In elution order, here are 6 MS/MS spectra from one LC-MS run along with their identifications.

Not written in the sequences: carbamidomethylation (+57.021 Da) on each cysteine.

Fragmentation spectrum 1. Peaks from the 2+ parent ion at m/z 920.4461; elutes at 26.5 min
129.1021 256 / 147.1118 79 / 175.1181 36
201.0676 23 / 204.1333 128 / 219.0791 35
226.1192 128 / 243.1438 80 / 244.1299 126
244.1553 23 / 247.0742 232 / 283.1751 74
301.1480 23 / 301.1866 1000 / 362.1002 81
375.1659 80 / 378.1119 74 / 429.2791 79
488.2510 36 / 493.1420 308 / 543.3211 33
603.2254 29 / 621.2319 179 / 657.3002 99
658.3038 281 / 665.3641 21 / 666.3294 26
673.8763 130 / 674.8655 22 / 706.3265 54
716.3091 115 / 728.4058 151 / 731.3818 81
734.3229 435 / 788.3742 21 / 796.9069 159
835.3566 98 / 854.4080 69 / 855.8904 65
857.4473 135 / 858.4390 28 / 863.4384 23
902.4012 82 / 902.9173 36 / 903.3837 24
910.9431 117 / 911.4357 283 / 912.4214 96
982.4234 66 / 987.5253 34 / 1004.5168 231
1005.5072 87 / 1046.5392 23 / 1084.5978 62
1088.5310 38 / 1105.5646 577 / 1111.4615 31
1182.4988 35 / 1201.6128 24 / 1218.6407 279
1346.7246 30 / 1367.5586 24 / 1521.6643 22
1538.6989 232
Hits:
- MDMDKITFEANNKPGK via the M+1 peak	very strong, 99%
Source protein: Apolipophorin (PSYICH_LOCUS3168, A0A9P0CET2) | Observed mass: 1838.878 Da (M+1 peak)
Fragment matches:
y1 147.1118
y2 204.1333
y3 301.1866
y4 429.2791
y5 543.3211
y7 728.4058
y8 857.4473
y9 1004.5168
y10 1105.5646
y11 1218.6407
y12 1346.7246
y12++ 673.8763
y13++ 731.3818
y14++ 796.9069
y15++ 854.4080
b2 247.0742
b3 378.1119
b4 493.1420
b5 621.2319
b6 734.3229
b7 835.3566
b8 982.4234
b9 1111.4615
b10 1182.4988
b13 1538.6989
y1-H2O 129.1021
y3-H2O 283.1751
y10-NH3 1088.5310
y11-NH3 1201.6128
y12-NH3++ 665.3641
b5-H2O 603.2254
b6-H2O 716.3091
b13-NH3 1521.6643
a2 219.0791
a6 706.3265
parent-H2O++ 910.9431
parent-NH3++ 911.4357
int(NK) 243.1438
int(DK) 244.1299
int(DMD) 362.1002
int(MDK) 375.1659
int(MDKI) 488.2510

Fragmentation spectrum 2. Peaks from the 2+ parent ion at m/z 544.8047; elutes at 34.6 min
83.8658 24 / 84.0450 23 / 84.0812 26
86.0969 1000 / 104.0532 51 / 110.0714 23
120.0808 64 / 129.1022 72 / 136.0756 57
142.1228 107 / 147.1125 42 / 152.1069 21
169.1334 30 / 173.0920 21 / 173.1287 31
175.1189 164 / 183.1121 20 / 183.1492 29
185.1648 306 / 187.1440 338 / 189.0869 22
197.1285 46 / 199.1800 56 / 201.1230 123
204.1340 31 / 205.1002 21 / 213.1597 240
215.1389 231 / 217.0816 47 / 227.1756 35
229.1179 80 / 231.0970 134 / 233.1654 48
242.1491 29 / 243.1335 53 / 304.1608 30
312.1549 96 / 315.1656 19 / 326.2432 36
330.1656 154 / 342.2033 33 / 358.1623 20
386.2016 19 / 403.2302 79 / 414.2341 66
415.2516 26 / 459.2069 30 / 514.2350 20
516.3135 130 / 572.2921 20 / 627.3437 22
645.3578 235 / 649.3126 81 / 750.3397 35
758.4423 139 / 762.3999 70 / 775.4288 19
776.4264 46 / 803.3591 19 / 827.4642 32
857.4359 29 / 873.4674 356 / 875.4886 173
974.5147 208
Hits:
- ITDIEIVER via the M+1 peak	very strong, 99%
Source protein: 5-oxoprolinase (PSYICH_LOCUS11104, A0A9P0D7I7) | Observed mass: 1087.595 Da (M+1 peak)
Fragment matches:
y1 175.1189
y2 304.1608
y3 403.2302
y4 516.3135
y5 645.3578
y6 758.4423
y7 873.4674
y8 974.5147
b2 215.1389
b3 330.1656
b5 572.2921
y3-NH3 386.2016
y5-H2O 627.3437
b2-H2O 197.1285
b3-H2O 312.1549
a2 187.1440
int(IV-CO) 185.1648
int(TD-CO) 189.0869
int(DI-CO) 201.1230
int(IV) 213.1597
int(TD) 217.0816
int(DI) 229.1179
int(IE) 243.1335
int(EIV) 342.2033
int(DIE) 358.1623
int(TDIE) 459.2069
imm E-H2O 84.0450
imm L/I 86.0969

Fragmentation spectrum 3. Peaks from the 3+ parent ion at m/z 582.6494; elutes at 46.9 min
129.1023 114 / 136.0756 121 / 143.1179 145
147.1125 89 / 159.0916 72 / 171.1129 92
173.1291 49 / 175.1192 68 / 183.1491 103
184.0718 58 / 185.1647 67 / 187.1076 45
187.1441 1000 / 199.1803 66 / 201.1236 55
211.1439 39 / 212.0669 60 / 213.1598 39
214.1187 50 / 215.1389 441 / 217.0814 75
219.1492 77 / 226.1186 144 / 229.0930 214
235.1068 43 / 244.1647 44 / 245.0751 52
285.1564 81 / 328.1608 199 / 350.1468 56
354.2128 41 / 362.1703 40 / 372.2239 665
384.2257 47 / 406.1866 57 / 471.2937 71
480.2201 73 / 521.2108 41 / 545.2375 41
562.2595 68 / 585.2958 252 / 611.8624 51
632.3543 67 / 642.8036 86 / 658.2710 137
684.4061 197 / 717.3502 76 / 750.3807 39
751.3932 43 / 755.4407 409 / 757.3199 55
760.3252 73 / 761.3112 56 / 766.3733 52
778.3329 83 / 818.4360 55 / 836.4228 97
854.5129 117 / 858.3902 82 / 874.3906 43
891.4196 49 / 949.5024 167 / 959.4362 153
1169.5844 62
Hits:
- NNVYASELVAVNVPQK via the M+1 peak	very strong, 99%
Source protein: acetyl-CoA C-acetyltransferase (PSYICH_LOCUS9328, A0A9P0CYT3) | Observed mass: 1744.926 Da (M+1 peak)
Fragment matches:
y1 147.1125
y3 372.2239
y4 471.2937
y6 684.4061
y7 755.4407
y8 854.5129
b2 229.0930
b3 328.1608
b5 562.2595
b7 778.3329
b8 891.4196
y1-H2O 129.1023
y3-H2O 354.2128
b2-NH3 212.0669
b5-NH3 545.2375
b7-H2O 760.3252
b7-NH3 761.3112
b8-NH3 874.3906
int(AVN) 285.1564
int(VAVN) 384.2257
imm Y 136.0756

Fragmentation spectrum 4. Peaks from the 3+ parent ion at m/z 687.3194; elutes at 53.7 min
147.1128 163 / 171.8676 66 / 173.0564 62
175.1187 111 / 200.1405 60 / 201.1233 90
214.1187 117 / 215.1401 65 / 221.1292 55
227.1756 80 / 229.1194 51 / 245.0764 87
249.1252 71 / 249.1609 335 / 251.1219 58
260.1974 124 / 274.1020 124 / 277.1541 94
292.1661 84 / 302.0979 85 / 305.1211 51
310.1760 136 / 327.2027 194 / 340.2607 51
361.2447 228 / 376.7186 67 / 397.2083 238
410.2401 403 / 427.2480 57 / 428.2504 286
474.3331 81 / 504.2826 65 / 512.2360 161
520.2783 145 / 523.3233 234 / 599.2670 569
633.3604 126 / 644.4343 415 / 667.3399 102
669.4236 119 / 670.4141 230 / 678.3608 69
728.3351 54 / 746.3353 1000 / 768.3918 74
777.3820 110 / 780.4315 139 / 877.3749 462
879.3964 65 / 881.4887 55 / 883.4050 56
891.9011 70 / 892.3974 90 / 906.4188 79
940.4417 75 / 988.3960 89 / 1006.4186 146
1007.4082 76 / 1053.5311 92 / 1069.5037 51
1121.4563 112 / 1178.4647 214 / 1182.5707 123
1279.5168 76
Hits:
- IYKDIFTGDEMFSDSYK via the M+1 peak	very strong, 99%
Source protein: Translationally-controlled tumor protein homolog (PSYICH_LOCUS9064, A0A9P0GB22) | Observed mass: 2058.936 Da (M+1 peak)
Fragment matches:
y1 147.1128
y2 310.1760
y3 397.2083
y4 512.2360
y5 599.2670
y6 746.3353
y7 877.3749
y8 1006.4186
y9 1121.4563
y10 1178.4647
y11 1279.5168
y15++ 891.9011
b2 277.1541
b4 520.2783
b5 633.3604
b6 780.4315
b9 1053.5311
b10 1182.5707
y2-H2O 292.1661
a2 249.1609
int(GD) 173.0564
int(DI-CO) 201.1233
int(FT-CO) 221.1292
int(DI) 229.1194
int(DE) 245.0764
int(FT) 249.1252
int(TGD) 274.1020
int(GDE) 302.0979
int(KDIF) 504.2826
y15++ isotope 892.3974

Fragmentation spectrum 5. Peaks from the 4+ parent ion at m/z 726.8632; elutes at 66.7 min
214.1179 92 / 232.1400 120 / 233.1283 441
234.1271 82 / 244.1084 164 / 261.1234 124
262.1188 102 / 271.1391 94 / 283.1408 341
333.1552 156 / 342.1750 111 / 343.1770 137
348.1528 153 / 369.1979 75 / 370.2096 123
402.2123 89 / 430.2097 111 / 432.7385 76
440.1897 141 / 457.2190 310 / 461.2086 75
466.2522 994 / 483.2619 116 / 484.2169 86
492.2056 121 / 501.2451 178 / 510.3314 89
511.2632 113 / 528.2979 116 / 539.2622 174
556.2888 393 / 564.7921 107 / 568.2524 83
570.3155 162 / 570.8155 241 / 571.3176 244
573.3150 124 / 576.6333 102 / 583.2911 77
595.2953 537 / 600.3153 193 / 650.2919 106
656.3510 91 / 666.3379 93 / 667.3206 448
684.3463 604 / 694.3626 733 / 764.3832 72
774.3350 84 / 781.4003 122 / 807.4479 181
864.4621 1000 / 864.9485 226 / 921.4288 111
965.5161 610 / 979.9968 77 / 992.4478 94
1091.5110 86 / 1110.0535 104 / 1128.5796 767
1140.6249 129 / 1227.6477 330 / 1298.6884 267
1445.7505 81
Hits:
- WGVNVQPYSGSPANFAVYTGIVEPHGR via the M+2 peak	very strong, 98%
Source protein: Serine hydroxymethyltransferase (PSYICH_LOCUS1901, A0A9P0CFD9) | Observed mass: 2903.424 Da (M+2 peak)
Fragment matches:
y2 232.1400
y3 369.1979
y4 466.2522
y5 595.2953
y6 694.3626
y7 807.4479
y8 864.4621
y8++ 432.7385
y9 965.5161
y9++ 483.2619
y10 1128.5796
y10++ 564.7921
y11 1227.6477
y12 1298.6884
y13 1445.7505
y16+++ 576.6333
y19++ 979.9968
y21++ 1110.0535
b2 244.1084
b3 343.1770
b4 457.2190
b5 556.2888
b6 684.3463
b7 781.4003
b4-NH3 440.1897
b5-NH3 539.2622
b6-H2O 666.3379
b6-NH3 667.3206
a6 656.3510
int(VN) 214.1179
int(PY-CO) 233.1283
int(PY) 261.1234
int(NF) 262.1188
int(GVN) 271.1391
int(PAN) 283.1408
int(ANF) 333.1552
int(NVQ) 342.1750
int(PYS) 348.1528
int(GVNV) 370.2096
int(PANF) 430.2097
int(PYSGS) 492.2056
int(PANFA) 501.2451
int(PANFAV) 600.3153

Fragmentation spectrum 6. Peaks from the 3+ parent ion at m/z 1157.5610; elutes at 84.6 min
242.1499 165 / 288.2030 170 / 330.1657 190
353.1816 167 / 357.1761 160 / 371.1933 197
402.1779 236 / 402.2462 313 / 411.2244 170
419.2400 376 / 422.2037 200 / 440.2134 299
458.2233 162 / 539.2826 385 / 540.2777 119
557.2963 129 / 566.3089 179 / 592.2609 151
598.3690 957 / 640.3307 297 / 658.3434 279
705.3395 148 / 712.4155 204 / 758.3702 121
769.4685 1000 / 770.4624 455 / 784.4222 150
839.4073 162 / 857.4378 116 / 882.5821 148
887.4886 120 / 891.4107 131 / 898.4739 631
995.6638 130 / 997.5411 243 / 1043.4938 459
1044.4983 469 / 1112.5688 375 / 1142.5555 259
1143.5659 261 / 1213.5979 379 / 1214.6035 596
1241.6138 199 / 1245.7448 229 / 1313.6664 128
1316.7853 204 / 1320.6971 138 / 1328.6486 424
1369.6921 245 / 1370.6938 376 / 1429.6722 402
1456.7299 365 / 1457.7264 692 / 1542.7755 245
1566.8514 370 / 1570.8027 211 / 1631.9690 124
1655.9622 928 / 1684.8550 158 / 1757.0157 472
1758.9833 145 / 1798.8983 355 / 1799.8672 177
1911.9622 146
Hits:
- TLDFDLADSYTSIQDLQLTSEDVEGNPVNLR via the M+2 peak	strong, 95%
Source protein: Thioredoxin-like protein 1 (PSYICH_LOCUS8621, A0A9P0D274) | Observed mass: 3469.661 Da (M+2 peak)
Fragment matches:
y2 288.2030
y3 402.2462
y5 598.3690
y6 712.4155
y8 898.4739
y9 997.5411
y10 1112.5688
y11 1241.6138
y12 1328.6486
y14 1542.7755
b3 330.1657
b5 592.2609
b6 705.3395
b8 891.4107
b7-H2O 758.3702
int(IQD) 357.1761

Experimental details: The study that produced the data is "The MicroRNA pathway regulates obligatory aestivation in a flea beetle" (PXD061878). The biological material was derived from Psylliodes chrysocephalus. The study asks whether the microRNA pathway regulates obligatory summer dormancy (aestivation) in the cabbage stem flea beetle. Female adults fed dsRNA against Dicer-1 and Drosha, or control dsRNA against GFP, were sampled before aestivation (5 days) and during aestivation (15 days), with controls also at 30 days. Whole-body proteomes were compared by label-free quantification. Conditions of this sample: material: whole body, adult females (pool of 4). Digested with trypsin. MS/MS on Q Exactive, fragmentation by HCD.